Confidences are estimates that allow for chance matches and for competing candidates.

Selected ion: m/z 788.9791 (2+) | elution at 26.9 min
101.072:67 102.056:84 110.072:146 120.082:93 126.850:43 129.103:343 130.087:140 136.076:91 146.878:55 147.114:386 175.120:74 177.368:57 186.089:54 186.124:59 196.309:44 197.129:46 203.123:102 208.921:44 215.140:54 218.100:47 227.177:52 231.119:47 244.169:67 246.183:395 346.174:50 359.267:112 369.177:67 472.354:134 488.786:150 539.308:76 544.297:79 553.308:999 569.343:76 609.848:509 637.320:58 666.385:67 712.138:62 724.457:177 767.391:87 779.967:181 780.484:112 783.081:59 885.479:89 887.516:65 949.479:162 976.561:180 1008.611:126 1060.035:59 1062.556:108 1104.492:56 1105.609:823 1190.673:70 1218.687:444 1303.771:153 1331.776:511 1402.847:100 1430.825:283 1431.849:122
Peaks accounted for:
147.114	y1 +K
246.183	y2 +V
359.267	y3 +L
472.354	y4 +L
1008.611	y10
724.457	y14++
569.343	b5
976.561	b10
488.786	b10++
1105.609	b11 +E
553.308	b11++
1218.687	b12 +L
609.848	b12++
1331.776	b13 +L
129.103	y1-H2O
130.087	y1-NH3
887.516	b9-H2O
544.297	b11-H2O++
102.056	a1
215.140	a2
779.967	parent-H2O++
227.177	int LL
369.177	int PAAE
Possible peptides:
1. ELGLRPAPAAELLVK, probability 0.99
Modified residues: none
Molecular formula: C72H125N19O20
Calculated monoisotopic mass: 1575.9348 Da
Cleavages seen: 7 of 14
Taxon: Acididesulfobacillus acetoxydans
Observed mass: 1575.944 Da
Order not shown by the fragments: L2-R5, P6-A10

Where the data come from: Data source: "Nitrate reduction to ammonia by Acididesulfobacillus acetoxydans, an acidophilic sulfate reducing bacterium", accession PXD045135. The sample was sourced from Acididesulfobacillus acetoxydans. The sample: strain: DSM 29876; material: cells; medium: anoxic basal medium with glycerol and yeast extract; time: mid-exponential phase; treatment: sulfate as electron acceptor (20 mM sulfate). Enzyme: trypsin. The instrument was Orbitrap Exploris 480, and the fragmentation method was HCD.